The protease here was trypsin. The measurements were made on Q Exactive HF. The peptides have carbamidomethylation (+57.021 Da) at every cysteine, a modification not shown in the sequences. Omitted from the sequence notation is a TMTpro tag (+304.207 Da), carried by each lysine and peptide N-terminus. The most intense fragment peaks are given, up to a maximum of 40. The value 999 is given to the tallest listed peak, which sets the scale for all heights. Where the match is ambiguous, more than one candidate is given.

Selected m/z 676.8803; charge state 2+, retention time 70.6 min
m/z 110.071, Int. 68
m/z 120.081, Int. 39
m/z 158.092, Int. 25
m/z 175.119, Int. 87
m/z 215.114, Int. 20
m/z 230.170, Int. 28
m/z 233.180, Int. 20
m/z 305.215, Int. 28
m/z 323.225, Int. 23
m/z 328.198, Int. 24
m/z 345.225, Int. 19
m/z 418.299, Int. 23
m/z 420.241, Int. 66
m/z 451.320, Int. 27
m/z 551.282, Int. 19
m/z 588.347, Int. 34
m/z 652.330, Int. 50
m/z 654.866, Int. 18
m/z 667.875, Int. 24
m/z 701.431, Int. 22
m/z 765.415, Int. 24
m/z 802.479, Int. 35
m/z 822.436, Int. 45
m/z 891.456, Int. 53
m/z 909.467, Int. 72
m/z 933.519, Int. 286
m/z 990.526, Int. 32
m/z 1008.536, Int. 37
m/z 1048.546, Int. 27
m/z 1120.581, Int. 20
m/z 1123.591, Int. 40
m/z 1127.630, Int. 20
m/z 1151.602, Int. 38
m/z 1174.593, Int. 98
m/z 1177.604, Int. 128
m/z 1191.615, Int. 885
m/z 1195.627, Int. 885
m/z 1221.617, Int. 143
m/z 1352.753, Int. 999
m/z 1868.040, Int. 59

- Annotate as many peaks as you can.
  * 175.119 = y1 +R
* 345.225 = y3 +LG
* 588.347 = y6 +GSV
* 701.431 = y7 +L
* 802.479 = y8 +T
* 933.519 = y9 +M
* 420.241 = b1 +D
* 551.282 = b2 +M
* 652.330 = b3 +T
* 765.415 = b4 +L
* 822.436 = b5 +G
* 909.467 = b6 +S
* 1008.536 = b7 +V
* 158.092 = y1-NH3
* 215.114 = y2-NH3
* 328.198 = y3-NH3
* 891.456 = b6-H2O
* 990.526 = b7-H2O
* 667.875 = parent-H2O^2
* 1352.753 = parent
* 305.215 = whole tag

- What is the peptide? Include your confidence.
  DMTLGSVLGR
Confidence: 99%